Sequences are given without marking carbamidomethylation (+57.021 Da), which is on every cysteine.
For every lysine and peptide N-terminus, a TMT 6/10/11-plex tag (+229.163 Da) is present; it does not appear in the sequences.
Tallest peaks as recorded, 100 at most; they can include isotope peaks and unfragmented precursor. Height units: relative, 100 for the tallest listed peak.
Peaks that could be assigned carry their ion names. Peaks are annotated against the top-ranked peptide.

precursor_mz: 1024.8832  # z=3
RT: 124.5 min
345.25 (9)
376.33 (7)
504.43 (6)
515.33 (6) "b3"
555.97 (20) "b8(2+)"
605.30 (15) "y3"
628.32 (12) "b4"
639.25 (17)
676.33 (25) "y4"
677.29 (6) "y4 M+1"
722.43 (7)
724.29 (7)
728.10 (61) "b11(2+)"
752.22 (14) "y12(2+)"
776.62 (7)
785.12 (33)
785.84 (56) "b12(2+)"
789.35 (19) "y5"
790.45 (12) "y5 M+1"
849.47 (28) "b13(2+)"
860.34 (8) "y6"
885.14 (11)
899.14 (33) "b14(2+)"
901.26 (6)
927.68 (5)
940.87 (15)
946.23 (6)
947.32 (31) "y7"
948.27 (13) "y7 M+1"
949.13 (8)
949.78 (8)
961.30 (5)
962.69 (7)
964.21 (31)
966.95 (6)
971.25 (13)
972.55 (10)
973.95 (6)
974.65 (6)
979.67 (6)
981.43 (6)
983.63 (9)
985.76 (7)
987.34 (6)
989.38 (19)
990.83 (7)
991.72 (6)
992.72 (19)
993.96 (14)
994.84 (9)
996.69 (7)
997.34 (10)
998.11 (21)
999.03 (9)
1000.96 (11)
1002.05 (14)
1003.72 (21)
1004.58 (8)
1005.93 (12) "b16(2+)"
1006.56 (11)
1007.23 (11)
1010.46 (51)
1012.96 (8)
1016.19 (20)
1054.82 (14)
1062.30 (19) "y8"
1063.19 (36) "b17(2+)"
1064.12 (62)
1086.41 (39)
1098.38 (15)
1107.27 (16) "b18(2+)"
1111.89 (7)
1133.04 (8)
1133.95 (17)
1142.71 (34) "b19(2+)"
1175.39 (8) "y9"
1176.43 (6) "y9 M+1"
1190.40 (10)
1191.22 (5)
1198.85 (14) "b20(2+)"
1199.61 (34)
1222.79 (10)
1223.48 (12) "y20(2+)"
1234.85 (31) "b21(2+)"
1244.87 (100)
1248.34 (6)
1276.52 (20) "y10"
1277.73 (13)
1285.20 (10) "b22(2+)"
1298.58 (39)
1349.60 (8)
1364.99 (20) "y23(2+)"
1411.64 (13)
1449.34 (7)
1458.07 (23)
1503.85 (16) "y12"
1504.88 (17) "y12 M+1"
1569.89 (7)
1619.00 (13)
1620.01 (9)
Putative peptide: DLGLPNRDQTDDQVTIDSALATQK [99%]
Modifications: only the fixed ones | Molecular formula: C124[13C]8H220N34[15N]2O47 | Theoretical neutral mass: 3071.6141 Da | Precursor error: +4.5 ppm | Explained intensity: 39% | Bond coverage: 16 of 23 | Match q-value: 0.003 | Taxon: Homo sapiens | Specificity: one end was not made by the enzyme

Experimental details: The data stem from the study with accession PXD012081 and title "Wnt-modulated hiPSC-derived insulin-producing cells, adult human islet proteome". The sample was sourced from Homo sapiens. The digestion used trypsin. The spectra come from Orbitrap Fusion, and fragmentation was by CID. The fragment scans are low resolution (about ±0.5 m/z).